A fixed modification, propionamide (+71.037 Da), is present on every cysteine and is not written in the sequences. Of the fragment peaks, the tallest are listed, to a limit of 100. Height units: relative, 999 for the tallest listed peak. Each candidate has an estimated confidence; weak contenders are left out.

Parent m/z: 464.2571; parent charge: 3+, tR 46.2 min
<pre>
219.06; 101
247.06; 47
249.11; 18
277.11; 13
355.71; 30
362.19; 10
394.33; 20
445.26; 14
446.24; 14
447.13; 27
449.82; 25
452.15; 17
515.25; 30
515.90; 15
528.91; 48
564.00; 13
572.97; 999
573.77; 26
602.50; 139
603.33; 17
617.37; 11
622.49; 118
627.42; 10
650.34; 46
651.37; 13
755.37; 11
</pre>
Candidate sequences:
1. FVDIEGIDNLKK (prob. 90%)
Modifications: none
Calculated monoisotopic mass: 1389.7504 Da
Precursor mass error: -0.7 ppm
Explained intensity: 73%
Bond coverage: 4 of 11
Observed mass: 1389.749 Da
Residues the ladder does not order: I4-E5, G6-K12
Matched peaks: 219.06 -> a(2), 247.06 -> b(2), 394.33 -> y(7)(2+), 449.82 -> y(8)-H2O(2+), 515.25 -> y(9)(2+), 572.97 -> y(10)(2+), 622.49 -> y(11)(2+)

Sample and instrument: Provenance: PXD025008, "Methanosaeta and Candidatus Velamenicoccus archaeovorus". Sample conditions: run type: fraction series; organism: Methanosaeta and Candidatus Velamenicoccus archaeovorus (enrichment culture); material: cells; medium: methanogenic medium with limonene as carbon source; extract: 10 000 S pellet (10kS cells); fraction: gel slice 02. The protease here was trypsin. Spectra were acquired by CID fragmentation; the instrument was LTQ Orbitrap Velos. The fragment scans are low resolution (about ±0.5 m/z).